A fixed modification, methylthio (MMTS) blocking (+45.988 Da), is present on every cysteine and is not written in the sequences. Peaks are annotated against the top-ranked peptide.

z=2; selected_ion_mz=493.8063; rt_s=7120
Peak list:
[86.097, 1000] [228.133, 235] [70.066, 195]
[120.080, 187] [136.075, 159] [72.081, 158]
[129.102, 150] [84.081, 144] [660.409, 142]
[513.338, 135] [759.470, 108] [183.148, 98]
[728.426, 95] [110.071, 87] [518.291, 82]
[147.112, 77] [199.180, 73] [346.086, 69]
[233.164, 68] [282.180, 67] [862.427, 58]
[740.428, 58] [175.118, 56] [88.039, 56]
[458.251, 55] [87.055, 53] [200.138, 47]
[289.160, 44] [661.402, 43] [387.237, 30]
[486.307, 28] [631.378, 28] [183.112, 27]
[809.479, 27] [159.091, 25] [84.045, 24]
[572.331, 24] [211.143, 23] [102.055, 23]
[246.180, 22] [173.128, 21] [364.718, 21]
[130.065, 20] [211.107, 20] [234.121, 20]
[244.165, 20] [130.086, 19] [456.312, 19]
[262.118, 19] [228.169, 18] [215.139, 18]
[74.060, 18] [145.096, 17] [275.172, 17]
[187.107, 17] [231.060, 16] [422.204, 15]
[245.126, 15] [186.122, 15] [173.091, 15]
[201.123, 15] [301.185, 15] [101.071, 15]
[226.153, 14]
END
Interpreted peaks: y1 +K at 147.11 | y2 +V at 246.18 | y4 +PI at 456.31 | y5 +G at 513.34 | y6 +F at 660.41 | y7 +V at 759.47 | b2 +LN at 228.13 | y1-H2O at 129.10 | y1-NH3 at 130.09 | y2-H2O at 228.17 | b2-NH3 at 211.11 | a2 at 200.14 | internal PI-CO at 183.15 | internal PI at 211.14 | imm. P at 70.07 | imm. V at 72.08 | imm. K-NH3 at 84.08 | imm. L/I at 86.10 | imm. N at 87.06 | imm. F at 120.08
ID: LNVFGPIVK (confidence 0.99)
PTMs: none; Calculated mass: 985.5961 Da; Error: +2.0 ppm; Explained intensity: 63%; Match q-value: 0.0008; Protein: Inhibitory regulator protein BUD2/CLA2 (BUD2, P33314); Neutral mass: 985.598 Da; Residues the ladder does not order: L1-N2, P6-I7

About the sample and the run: Taxon: Saccharomyces cerevisiae. The sample: material: whole cell lysate, affinity pulldown eluate; medium: YPD; time: mid-exponential phase. Proteins were cut into peptides with trypsin. Acquired on Q Exactive.